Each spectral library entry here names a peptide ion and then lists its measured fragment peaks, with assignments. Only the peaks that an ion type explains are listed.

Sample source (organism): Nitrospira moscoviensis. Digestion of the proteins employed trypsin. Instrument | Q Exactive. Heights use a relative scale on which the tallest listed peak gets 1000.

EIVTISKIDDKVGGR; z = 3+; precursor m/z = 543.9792
158.0926, 59 = y1-NH3
175.1195, 295 = y1
215.1396, 1000 = a2
225.1237, 109 = b2-H2O
243.1346, 283 = b2
289.1617, 204 = y3
329.2205, 63 = internal ISK
388.2303, 214 = y4
425.2411, 57 = b4-H2O
494.2869, 63 = y9 2+
516.3290, 191 = y5
537.8000, 240 = y10 2+
631.3500, 178 = y6
644.8658, 57 = y12 2+
645.3690, 73 = y12 2+ isotope
694.4022, 57 = y13 2+
746.3780, 262 = y7
859.4613, 342 = y8
987.5684, 76 = y9
1074.5895, 182 = y10
Estimated confidence: almost certain

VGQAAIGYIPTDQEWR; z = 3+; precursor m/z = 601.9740
129.1027, 979 = a2
136.0761, 934 = imm. Y
157.0972, 136 = b2
175.1195, 417 = y1
242.1501, 116 = internal AIG
257.1252, 236 = internal GQA
285.1566, 239 = b3
314.1359, 148 = internal PTD
328.1623, 130 = internal GQAA
334.1771, 105 = internal IGY
361.1989, 332 = y2
410.2047, 96 = b5-NH3
427.2264, 146 = b5
466.2173, 148 = y7 2+
571.2360, 111 = internal PTDQE
597.3358, 94 = b7
618.3001, 358 = y4
733.3254, 291 = y5
760.4014, 97 = b8
834.3742, 315 = y6
913.4186, 189 = y7-H2O
931.4282, 1000 = y7
Estimated confidence: almost certain

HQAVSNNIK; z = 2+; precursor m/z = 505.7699
84.0811, 125 = imm. K-NH3
86.0965, 587 = imm. L/I
87.0557, 153 = imm. N
110.0709, 1000 = imm. H
129.1017, 278 = y1-H2O
130.0859, 156 = y1-NH3
147.1122, 155 = y1
249.0971, 155 = b2-NH3
266.1229, 211 = b2
316.1230, 76 = internal SNN
319.1512, 51 = b6 2+
436.2271, 98 = b4
575.3112, 76 = y5
745.4114, 100 = y7
751.3394, 115 = b7
Estimated confidence: almost certain